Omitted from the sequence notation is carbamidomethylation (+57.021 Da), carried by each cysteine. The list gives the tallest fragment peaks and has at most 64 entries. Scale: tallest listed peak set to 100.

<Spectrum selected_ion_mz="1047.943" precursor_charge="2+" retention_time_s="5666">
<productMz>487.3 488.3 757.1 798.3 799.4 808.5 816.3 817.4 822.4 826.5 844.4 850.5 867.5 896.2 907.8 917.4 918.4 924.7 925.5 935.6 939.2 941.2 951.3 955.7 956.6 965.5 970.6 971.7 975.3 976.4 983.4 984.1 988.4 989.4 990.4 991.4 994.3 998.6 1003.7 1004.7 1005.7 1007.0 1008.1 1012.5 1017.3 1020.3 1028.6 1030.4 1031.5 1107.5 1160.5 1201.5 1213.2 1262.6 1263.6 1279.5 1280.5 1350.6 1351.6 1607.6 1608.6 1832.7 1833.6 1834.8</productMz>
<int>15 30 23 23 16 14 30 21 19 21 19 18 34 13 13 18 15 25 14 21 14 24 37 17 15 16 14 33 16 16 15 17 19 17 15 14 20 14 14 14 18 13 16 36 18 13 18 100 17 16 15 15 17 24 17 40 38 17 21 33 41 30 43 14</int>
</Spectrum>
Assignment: SCPEGTLAGN[+0.9840]GN[+0.9840]STCVGPAPF - probable
PTMs: deamidation on N10 and deamidation on N12 | Matched intensity: 22% | Source protein: Pro-epidermal growth factor (EGF, P01133) | Location: 27-47 | Stretches of unproven order: S1-L7, G9-N10, G11-N12, S13-V16, G17-A19, P20-F21
Interpreted peaks: y13 (1279.5) | y13 iso1 (1280.5) | b16 (1607.6) | b8 (816.3) | b19 (1832.7) | y5 (488.3) | b8-H2O (798.3) | y9 (935.6) | b10 (988.4) | y14 (1350.6) | y11 (1107.5) | b12 (1160.5)

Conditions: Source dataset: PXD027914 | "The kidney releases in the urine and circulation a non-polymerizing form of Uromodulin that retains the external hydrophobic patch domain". Species of origin: Homo sapiens. The sample: method: Orbitrap Fusion Lumos, chymotrypsin digest, CID. Proteins were digested with chymotrypsin. The peptide ions were fragmented by CID. Fragment tolerance: 0.5 m/z.